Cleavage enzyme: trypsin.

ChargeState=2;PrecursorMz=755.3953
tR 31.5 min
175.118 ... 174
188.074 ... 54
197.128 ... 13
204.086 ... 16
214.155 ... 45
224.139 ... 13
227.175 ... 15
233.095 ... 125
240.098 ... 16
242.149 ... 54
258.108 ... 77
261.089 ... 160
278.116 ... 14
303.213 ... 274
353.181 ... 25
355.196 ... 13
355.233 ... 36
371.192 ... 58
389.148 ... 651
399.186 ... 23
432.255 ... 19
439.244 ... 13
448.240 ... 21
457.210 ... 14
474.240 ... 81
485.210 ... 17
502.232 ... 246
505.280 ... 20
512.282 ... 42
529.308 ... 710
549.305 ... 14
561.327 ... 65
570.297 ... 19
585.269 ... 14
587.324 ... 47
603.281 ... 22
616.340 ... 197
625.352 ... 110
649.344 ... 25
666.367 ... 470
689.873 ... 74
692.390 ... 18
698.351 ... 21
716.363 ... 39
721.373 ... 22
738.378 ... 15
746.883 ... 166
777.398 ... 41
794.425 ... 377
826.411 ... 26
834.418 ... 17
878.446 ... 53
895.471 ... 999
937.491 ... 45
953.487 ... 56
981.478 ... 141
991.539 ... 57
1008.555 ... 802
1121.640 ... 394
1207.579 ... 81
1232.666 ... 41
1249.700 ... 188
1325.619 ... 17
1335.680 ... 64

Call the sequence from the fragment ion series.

The precursor appears at m/z 755.3953 with charge 2+; its neutral mass is 1508.776 Da.

y ladder, starting at 19.018 for water plus a proton, read from the C-terminus:
y1 175.118: +156.100 = R
y2 303.213: +128.095 = K
y3 432.255: +129.042 = E
y4 529.308: +97.053 = P
y5 666.367: +137.059 = H
y6 794.425: +128.058 = Q
y7 895.471: +101.046 = T
y8 1008.555: +113.084 = L/I
y9 1121.640: +113.085 = L/I
y10 1249.700: +128.060 = Q
Subtracting the last y ion from MH+: 260.08 = a gap, perhaps E + M

The b series is read from the N-terminus and starts from a proton (1.007):
b2 261.089: +260.082 = a gap, perhaps E + M
b3 389.148: +128.059 = Q
b4 502.232: +113.084 = L/I
b6 716.363: +214.131 = a gap, perhaps L/I + T
b8 981.478: +265.115 = a gap, perhaps H + Q
b10 1207.579: +226.101 = a gap, perhaps E + P
b11 1335.680: +128.101 = K
From the last b ion up to MH+ less water: 156.09 = R

Together the steps give [260.082 Da]QLLTQHPEKR, with each open stretch written as its mass. L = Leu or Ile.

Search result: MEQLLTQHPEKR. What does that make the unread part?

ME accounts for the 260.082 gap (calc. 260.083).
The whole peptide comes to 1508.777 Da, against 1508.776 measured.

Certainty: high
Ion assignments:
175.118  y1
303.213  y2
432.255  y3
529.308  y4
666.367  y5
794.425  y6
895.471  y7
448.240  y7^2+
1008.555  y8
1121.640  y9
561.327  y9^2+
1249.700  y10
625.352  y10^2+
689.873  y11^2+
261.089  b2
389.148  b3
502.232  b4
716.363  b6
981.478  b8
1207.579  b10
1335.680  b11
512.282  y4-17
649.344  y5-17
777.398  y6-17
878.446  y7-17
991.539  y8-17
1232.666  y10-17
485.210  b4-17
698.351  b6-18
826.411  b7-18
233.095  a2
474.240  a4
953.487  a8
746.883  prec-17^2+
214.155  internal QL-28
227.175  internal LL
240.098  internal EQ-18
242.149  internal QL
258.108  internal EQ
353.181  internal EQL-18
355.196  internal PEK
355.233  internal QLL
371.192  internal EQL